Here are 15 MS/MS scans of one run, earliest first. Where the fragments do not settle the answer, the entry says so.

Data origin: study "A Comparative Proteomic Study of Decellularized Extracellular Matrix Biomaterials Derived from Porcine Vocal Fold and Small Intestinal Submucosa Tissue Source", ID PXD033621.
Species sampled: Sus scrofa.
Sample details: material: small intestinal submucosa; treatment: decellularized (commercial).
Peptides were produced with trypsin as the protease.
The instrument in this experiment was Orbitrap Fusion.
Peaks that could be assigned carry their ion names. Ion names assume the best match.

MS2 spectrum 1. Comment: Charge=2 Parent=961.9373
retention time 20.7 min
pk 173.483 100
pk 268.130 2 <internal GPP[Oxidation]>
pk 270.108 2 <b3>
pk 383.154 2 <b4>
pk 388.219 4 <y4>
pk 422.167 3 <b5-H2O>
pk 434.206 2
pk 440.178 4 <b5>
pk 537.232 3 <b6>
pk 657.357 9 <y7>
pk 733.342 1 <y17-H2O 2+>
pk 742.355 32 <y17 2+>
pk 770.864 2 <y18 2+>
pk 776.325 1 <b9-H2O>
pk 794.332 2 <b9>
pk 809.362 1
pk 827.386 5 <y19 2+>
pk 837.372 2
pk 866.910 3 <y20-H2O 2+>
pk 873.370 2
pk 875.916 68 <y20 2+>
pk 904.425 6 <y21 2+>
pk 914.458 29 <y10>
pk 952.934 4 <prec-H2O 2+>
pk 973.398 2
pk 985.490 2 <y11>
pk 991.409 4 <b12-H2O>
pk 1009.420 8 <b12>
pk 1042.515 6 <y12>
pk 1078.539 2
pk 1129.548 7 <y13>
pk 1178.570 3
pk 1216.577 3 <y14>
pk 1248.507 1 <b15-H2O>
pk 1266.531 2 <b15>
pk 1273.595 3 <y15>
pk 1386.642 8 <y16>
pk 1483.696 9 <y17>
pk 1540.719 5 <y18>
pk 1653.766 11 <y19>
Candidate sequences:
1) DGPP[Oxidation]GPP[Oxidation]GSSGAP[Oxidation]GSP[Oxidation]GVSGPK: leaning, 75%
2) other: doubtful, 25%

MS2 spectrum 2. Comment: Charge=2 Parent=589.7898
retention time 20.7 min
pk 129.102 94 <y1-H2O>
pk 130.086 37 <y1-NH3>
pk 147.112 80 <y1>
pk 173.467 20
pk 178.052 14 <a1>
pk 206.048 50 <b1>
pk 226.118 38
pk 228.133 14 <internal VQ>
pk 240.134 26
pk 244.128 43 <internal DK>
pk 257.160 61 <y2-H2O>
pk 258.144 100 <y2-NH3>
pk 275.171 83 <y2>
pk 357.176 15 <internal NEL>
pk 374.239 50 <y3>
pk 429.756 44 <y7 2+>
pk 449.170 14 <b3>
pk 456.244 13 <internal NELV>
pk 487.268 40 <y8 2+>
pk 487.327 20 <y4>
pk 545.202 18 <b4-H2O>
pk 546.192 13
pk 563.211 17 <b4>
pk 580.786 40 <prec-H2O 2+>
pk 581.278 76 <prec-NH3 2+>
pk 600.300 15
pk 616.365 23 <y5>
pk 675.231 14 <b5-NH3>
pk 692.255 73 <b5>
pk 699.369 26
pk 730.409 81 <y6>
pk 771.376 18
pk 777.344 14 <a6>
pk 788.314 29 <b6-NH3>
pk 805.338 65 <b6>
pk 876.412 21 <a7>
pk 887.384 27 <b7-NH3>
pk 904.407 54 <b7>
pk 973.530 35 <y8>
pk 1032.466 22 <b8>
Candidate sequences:
1) [Carboxymethyl]-M[Oxidation]DKNELVQK: leaning, 75%
2) other: doubtful, 25%

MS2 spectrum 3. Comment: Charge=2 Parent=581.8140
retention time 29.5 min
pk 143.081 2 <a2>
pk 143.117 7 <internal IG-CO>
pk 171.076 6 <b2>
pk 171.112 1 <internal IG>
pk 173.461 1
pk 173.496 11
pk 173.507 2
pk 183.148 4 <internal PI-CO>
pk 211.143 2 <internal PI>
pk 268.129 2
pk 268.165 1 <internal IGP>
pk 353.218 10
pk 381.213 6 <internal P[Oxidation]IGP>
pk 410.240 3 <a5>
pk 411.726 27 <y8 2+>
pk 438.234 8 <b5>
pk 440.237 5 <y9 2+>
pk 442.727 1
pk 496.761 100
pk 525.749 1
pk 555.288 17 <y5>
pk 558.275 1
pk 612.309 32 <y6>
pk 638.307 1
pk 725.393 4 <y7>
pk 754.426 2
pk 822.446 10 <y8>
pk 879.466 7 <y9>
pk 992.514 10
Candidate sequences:
1) GP[Oxidation]IGPIGPPGER: leaning, 75%
2) other: doubtful, 25%

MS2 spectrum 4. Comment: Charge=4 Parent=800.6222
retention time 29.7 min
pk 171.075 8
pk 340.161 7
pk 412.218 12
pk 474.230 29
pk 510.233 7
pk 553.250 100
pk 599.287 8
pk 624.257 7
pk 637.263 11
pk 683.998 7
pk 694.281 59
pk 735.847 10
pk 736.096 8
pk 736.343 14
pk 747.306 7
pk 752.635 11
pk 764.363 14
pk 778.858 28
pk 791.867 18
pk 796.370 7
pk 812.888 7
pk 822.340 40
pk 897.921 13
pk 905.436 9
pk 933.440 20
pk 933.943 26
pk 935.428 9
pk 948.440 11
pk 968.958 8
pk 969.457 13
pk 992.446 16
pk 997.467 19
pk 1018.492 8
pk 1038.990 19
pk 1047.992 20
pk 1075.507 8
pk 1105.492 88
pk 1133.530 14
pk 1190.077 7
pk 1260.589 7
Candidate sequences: none found

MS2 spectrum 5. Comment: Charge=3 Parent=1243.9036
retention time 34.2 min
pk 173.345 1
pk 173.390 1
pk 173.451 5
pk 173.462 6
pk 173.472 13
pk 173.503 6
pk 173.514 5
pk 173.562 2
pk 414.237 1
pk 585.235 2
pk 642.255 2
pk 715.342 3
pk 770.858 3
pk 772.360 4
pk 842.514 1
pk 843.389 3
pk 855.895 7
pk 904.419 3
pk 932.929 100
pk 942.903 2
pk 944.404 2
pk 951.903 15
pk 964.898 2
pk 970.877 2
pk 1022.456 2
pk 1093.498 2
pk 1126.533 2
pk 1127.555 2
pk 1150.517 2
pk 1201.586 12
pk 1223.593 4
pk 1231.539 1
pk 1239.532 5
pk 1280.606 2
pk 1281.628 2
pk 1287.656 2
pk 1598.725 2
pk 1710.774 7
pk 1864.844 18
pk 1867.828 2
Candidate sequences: no confident match

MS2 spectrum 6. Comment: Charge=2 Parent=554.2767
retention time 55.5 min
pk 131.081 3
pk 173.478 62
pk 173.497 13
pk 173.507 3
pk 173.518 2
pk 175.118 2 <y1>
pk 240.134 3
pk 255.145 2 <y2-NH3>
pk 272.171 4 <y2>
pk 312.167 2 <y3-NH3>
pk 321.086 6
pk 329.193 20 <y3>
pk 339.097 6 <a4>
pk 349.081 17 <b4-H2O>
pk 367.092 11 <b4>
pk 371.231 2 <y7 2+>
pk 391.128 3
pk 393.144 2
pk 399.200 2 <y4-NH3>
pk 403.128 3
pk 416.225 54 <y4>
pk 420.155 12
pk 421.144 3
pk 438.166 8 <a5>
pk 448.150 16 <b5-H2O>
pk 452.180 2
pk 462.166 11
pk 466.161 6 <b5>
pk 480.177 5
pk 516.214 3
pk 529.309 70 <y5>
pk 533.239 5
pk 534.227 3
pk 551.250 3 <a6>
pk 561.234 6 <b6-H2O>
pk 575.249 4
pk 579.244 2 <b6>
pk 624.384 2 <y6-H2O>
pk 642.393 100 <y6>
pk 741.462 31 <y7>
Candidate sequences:
1) GC[Trioxidation]GTVLLSGPR: fairly confident, 85%
2) other: doubtful, 15%
Precursor mass error: -0.1 ppm; Share of listed intensity explained: 71%; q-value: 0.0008; Residues whose order the peaks leave open: G1-T4

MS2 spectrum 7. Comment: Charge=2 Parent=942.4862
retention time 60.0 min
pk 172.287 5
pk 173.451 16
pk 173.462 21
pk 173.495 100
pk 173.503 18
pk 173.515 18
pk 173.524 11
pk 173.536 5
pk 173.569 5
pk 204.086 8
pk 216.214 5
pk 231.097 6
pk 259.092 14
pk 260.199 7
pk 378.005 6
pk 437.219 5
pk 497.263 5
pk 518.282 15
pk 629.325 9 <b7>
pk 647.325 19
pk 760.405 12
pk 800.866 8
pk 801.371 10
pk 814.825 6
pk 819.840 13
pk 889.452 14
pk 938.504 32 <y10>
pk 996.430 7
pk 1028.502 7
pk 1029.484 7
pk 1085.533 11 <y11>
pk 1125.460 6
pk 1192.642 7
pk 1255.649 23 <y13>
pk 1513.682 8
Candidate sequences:
1) SGLGSQVGLM[Oxidation]P[Oxidation]GSVGPVGPR: doubtful, 30%
2) other: leaning, 70%

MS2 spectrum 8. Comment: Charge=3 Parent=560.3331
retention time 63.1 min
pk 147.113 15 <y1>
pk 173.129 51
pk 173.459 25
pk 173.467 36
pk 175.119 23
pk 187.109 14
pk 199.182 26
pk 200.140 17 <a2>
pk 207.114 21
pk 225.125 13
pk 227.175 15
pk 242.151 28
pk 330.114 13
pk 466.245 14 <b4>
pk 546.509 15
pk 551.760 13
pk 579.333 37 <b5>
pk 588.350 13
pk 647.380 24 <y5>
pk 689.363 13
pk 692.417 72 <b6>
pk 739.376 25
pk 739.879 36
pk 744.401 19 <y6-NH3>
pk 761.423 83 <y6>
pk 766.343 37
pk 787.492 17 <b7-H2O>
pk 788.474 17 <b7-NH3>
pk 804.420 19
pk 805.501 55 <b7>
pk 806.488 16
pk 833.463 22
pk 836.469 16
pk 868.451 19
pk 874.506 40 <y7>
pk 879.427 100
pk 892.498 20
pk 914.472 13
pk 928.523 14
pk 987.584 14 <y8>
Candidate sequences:
1) NLHTLILINNK[Carboxymethyl]ISK: leaning, 65%
2) NLHTLILINNKISK[Carboxymethyl]: doubtful, 10%
3) other: doubtful, 25%
These differ only in where the modification sits.

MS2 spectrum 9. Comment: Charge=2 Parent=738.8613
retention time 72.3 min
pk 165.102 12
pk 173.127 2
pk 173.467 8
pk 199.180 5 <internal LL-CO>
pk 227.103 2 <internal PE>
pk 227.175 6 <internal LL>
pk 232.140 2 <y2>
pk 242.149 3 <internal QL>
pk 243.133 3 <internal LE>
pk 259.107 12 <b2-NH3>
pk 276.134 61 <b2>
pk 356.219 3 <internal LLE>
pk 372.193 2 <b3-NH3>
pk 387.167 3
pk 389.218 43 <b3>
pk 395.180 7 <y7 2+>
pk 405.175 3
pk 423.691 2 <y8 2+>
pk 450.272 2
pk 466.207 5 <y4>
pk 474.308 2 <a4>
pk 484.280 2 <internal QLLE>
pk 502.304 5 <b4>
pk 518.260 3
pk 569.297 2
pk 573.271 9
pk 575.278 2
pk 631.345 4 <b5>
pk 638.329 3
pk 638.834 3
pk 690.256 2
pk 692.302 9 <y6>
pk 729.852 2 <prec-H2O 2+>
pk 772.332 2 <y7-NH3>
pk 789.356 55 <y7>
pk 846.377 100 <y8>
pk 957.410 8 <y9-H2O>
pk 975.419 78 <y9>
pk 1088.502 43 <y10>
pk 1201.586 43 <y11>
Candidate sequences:
1) FQLLEGPPEAM[Dioxidation]GR: fairly confident, 90%
Precursor mass error: +0.1 ppm; Share of listed intensity explained: 90%; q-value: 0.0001; Residues whose order the peaks leave open: F1-Q2, P8-E9, A10-M11, G12-R13

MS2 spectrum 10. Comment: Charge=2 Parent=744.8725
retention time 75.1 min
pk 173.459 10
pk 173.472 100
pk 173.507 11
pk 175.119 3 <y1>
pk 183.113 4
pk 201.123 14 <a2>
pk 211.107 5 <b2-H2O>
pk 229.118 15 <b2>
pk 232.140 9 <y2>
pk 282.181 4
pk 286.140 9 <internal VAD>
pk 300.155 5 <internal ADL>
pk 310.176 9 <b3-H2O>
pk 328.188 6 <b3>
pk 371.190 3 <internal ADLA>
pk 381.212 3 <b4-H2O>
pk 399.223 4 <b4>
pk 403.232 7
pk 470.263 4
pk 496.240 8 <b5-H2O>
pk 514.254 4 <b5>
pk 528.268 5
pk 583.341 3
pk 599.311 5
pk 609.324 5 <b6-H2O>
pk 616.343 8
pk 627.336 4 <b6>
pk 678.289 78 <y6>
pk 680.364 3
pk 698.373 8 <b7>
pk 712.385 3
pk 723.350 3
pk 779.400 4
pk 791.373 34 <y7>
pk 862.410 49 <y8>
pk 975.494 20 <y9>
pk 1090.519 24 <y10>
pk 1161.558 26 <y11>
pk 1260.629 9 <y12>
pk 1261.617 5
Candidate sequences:
1) EVVADLALP[Oxidation]M[Oxidation]ADGR: leaning, 70%
2) other: doubtful, 30%

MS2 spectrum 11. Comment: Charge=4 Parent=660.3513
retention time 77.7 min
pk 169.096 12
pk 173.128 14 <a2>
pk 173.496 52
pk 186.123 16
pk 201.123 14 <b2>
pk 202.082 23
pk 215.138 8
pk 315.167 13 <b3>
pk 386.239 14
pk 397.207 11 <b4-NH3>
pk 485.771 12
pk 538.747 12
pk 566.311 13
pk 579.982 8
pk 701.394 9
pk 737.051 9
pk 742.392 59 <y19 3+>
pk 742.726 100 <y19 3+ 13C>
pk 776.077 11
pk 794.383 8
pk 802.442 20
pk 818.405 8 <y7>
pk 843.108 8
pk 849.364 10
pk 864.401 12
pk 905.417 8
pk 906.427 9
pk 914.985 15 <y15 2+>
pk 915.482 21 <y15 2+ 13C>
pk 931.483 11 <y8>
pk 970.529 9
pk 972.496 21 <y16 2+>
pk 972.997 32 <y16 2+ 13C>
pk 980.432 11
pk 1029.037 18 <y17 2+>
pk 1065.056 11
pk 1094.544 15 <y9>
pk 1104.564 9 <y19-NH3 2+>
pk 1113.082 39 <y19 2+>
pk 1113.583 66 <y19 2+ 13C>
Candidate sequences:
1) ISNVPAIN[Deamidated]NKLEHLYLNNNSIEK: tentative, 55%
2) ISNVPAINN[Deamidated]KLEHLYLNNNSIEK: doubtful, 30%
3) other: doubtful, 15%
These differ only in where the modification sits.
Protein: Proline and arginine rich end leucine rich repeat protein (PRELP, A0A8D0N186); Residues: 345-367; Species: Sus scrofa

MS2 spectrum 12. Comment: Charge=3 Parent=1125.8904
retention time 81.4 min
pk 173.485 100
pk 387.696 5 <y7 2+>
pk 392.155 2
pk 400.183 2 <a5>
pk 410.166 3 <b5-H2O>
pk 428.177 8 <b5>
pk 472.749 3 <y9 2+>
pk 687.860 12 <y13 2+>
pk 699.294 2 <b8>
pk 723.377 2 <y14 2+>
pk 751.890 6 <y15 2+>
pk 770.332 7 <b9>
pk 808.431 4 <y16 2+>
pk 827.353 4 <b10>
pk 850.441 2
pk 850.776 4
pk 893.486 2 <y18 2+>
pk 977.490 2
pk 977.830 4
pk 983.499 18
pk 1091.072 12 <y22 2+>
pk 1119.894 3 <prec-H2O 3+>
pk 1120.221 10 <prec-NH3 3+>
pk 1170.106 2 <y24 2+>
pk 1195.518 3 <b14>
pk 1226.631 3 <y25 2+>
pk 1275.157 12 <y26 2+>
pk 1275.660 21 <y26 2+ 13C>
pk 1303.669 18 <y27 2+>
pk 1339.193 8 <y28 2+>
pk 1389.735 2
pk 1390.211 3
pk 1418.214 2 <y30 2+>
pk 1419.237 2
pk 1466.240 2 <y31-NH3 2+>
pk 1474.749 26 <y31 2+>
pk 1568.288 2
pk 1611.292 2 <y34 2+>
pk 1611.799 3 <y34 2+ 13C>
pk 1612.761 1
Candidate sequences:
1) GPSGEP[Oxidation]GTAGPP[Oxidation]GTP[Oxidation]GPQGILGAP[Oxidation]GFLGLP[Oxidation]GSRGER: doubtful, 35%
2) other: leaning, 65%

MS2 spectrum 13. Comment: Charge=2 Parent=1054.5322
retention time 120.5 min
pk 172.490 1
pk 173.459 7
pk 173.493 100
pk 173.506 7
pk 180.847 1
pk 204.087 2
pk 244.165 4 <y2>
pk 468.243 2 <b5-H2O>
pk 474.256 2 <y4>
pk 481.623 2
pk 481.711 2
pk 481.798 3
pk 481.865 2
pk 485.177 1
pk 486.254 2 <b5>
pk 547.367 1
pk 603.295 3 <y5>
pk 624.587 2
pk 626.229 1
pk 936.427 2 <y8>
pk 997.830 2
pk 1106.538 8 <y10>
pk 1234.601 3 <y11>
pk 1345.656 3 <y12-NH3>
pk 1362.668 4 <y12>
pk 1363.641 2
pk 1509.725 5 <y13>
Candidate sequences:
1) SVIEGLFQQGLM[Dioxidation]GIETEPK: fairly confident, 85%
2) other: doubtful, 15%
Precursor mass error: -0.4 ppm; Share of listed intensity explained: 22%; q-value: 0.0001; Residues whose order the peaks leave open: S1-G5, G10-L11, M12-I14, T16-E17, P18-K19

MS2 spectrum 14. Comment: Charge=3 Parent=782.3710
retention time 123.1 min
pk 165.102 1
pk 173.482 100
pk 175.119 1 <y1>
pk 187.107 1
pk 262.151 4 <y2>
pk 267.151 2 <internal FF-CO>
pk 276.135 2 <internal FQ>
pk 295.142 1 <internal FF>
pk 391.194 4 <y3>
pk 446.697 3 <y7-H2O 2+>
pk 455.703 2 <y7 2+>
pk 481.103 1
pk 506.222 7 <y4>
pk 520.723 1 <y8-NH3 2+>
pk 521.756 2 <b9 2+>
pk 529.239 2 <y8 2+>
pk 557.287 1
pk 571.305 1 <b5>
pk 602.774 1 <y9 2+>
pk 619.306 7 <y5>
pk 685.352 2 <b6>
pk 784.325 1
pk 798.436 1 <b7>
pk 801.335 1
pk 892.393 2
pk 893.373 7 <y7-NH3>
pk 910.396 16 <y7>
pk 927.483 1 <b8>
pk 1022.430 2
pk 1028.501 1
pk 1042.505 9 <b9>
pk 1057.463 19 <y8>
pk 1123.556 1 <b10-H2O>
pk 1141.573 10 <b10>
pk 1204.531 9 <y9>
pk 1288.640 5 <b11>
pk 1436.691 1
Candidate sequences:
1) LKDVDNLEDVFFQM[Dioxidation]LDESR: fairly confident, 85%
2) other: doubtful, 15%
Precursor mass error: +0.8 ppm; Share of listed intensity explained: 52%; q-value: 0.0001; Residues whose order the peaks leave open: L1-D5, Q13-M14

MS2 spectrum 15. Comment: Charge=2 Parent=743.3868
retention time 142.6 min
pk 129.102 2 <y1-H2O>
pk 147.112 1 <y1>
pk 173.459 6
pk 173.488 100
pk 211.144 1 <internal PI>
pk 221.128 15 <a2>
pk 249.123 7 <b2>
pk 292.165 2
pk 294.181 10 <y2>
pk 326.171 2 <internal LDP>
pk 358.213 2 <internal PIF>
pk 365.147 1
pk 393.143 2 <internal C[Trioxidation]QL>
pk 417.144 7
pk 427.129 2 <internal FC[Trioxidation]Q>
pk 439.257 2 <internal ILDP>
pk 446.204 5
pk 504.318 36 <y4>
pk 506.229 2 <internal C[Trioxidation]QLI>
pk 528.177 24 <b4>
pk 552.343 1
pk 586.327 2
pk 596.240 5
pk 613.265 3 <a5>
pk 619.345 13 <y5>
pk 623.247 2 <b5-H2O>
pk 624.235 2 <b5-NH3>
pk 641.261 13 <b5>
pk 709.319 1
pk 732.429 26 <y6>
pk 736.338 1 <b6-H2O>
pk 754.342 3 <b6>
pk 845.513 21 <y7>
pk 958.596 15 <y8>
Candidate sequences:
1) TFC[Trioxidation]QLILDPIFK: fairly confident, 90%
Precursor mass error: +0.4 ppm; Share of listed intensity explained: 61%; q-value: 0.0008; Residues whose order the peaks leave open: T1-F2, C3-Q4, P9-I10